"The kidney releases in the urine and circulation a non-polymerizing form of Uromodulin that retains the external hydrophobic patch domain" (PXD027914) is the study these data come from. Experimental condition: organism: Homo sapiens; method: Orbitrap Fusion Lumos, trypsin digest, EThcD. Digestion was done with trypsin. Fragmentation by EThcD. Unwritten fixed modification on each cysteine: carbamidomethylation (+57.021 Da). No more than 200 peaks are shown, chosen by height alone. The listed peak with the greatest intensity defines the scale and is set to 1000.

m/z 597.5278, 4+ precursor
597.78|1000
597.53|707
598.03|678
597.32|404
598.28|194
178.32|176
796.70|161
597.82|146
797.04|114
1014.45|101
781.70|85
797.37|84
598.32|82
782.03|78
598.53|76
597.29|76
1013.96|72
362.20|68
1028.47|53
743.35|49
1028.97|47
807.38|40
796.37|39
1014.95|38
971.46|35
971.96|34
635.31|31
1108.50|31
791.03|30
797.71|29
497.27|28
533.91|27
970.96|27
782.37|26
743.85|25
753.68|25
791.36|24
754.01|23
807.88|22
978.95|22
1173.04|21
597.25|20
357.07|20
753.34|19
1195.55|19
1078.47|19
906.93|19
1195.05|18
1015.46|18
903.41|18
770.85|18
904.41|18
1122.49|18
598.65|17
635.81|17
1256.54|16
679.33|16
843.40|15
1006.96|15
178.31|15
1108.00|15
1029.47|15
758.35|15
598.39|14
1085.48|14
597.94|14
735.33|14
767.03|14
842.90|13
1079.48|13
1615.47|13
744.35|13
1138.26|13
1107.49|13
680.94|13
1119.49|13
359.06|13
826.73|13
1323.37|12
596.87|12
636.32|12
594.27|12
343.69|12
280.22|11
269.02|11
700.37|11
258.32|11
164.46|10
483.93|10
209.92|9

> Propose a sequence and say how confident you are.
KSEDKAQDAAAHSEQAQQDMAK, 99%

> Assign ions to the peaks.
903.41 → z8
1119.49 → z10
1256.54 → z11
735.33 → z14++
1013.96 → z19++
1078.47 → z20++
1085.48 → b20++
362.20 → c3
635.31 → c12++
807.38 → c15++
842.90 → c16++
906.93 → c17++
970.96 → c18++
1028.47 → c19++
753.34 → c21+++
904.41 → z8+H
597.53 → p++++
796.37 → p+++
597.78 → p++++ 13C
598.03 → p++++ 13C2
598.28 → p++++ 13C3
635.81 → c12++ 13C
636.32 → c12++ 13C2
753.68 → c21+++ 13C
754.01 → c21+++ 13C2
807.88 → c15++ 13C
843.40 → c16++ 13C
971.46 → c18++ 13C
971.96 → c18++ 13C2
1014.45 → z19++ 13C
1014.95 → z19++ 13C2
1015.46 → z19++ 13C3
1028.97 → c19++ 13C
1029.47 → c19++ 13C2